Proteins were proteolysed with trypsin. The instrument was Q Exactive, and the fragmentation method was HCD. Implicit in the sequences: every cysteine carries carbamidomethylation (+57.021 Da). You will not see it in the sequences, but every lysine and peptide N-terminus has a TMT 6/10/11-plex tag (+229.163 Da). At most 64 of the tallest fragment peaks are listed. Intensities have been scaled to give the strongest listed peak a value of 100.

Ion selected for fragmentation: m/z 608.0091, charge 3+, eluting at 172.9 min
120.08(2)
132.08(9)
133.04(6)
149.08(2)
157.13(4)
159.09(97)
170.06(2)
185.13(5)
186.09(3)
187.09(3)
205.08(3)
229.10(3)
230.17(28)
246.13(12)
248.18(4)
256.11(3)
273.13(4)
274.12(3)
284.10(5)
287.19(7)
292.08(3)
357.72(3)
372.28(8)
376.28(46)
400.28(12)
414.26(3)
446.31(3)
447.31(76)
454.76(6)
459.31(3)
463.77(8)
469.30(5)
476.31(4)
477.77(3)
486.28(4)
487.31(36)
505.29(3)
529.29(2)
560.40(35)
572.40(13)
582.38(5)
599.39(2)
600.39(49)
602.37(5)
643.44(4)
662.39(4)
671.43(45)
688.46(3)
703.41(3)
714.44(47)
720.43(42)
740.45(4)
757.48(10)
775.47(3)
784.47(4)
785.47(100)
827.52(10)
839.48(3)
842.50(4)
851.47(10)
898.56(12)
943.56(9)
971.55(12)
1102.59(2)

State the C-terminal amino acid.
Lysine [K].

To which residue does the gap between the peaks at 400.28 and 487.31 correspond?
The two peaks differ by 87.03; this matches serine (S), residue mass 87.03.

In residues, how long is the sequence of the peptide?
Residue count: 12.

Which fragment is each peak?
- 376.28: y1 +K
- 447.31: y2 +A
- 560.40: y3 +L
- 720.43: y4 +C
- 851.47: y5 +M
- 287.19: b1 +G
- 400.28: b2 +I
- 487.31: b3 +S
- 600.39: b4 +L
- 671.43: b5 +A
- 785.47: b6 +N
- 971.55: b7 +W
- 1102.59: b8 +M
- 703.41: y4-NH3
- 469.30: b3-H2O
- 582.38: b4-H2O
- 372.28: a2
- 459.31: a3
- 572.40: a4
- 643.44: a5
- 757.48: a6
- 943.56: a7
- 157.13: int. LA-CO
- 185.13: int. LA
- 186.09: int. AN
- 246.13: int. CL-CO
- 274.12: int. CL
- 292.08: int. MC
- 133.04: Imm-C(cam)
- 159.09: Imm-W
- 230.17: whole tag

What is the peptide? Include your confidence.
GISLANWMCLAK
Assignment confidence: almost certain, 99%
Also possible: n/a

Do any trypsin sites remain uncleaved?
It has none.

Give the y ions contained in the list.
y1, y2, y3, y4 and y5.

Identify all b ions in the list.
b1, b2, b3, b4, b5, b6, b7 and b8.

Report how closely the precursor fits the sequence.
Error in ppm: +0.4 (calculated m/z 608.0088).